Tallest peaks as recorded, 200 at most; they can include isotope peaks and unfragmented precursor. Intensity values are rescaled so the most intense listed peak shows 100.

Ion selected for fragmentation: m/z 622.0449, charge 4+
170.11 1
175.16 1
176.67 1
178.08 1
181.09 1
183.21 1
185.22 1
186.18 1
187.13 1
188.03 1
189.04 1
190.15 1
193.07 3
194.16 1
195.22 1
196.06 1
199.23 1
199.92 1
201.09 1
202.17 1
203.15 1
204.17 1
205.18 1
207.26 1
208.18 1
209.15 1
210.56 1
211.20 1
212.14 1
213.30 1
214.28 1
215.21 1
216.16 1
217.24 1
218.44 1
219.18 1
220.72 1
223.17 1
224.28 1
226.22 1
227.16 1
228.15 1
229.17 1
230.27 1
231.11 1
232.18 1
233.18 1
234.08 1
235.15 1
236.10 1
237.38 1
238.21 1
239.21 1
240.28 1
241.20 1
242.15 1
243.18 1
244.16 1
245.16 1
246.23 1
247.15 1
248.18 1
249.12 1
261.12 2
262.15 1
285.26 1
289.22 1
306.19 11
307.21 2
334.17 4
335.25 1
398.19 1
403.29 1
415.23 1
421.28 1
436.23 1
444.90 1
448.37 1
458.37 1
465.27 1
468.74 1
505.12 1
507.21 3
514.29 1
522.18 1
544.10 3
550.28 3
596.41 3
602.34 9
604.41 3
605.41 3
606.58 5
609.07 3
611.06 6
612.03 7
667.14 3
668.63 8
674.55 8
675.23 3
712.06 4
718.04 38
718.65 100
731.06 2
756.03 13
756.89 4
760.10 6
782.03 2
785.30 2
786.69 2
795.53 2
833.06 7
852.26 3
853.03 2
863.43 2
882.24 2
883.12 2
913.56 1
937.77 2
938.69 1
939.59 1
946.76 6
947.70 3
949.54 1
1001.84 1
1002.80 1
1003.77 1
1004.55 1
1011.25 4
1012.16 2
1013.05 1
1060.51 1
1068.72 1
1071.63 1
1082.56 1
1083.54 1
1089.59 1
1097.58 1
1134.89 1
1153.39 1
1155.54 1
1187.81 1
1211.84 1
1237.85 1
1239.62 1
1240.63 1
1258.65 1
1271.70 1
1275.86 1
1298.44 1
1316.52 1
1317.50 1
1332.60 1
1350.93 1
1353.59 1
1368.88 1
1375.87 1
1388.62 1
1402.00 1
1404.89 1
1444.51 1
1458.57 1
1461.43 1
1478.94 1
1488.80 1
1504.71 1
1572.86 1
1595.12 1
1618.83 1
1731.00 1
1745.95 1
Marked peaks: 785.30 y6, 667.14 y10^2+, 760.10 y12^2+ +DA, 507.21 y12^3+, 550.28 y13^3+ +E, 882.24 y14^2+ +D, 946.76 y15^2+ +E, 1011.25 y16^2+ +E, 674.55 y16^3+, 718.04 y17^3+ +M, 756.03 y18^3+ +L, 334.17 b2 +[+57.0215]-YL, 668.63 y16-18^3+, 193.07 a1, 306.19 a2
Candidate: [+57.0215]-YLMEEDEDAYKKQFSQYIK [0.65] or YLM[+57.0215]EEDEDAYKKQFSQYIK [0.05] or other [0.30]

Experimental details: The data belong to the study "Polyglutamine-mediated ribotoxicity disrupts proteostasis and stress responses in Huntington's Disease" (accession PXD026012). The study covers Homo sapiens and Mus musculus. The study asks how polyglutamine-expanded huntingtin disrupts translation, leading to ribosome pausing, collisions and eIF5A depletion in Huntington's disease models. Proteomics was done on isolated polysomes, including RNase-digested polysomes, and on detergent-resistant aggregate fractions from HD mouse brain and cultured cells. Experimental condition: method: CID, ion trap MS/MS peak list (MaxQuant). The peptides come from proteins digested with trypsin. Fragment masses are of low resolution, good to about 0.5 m/z.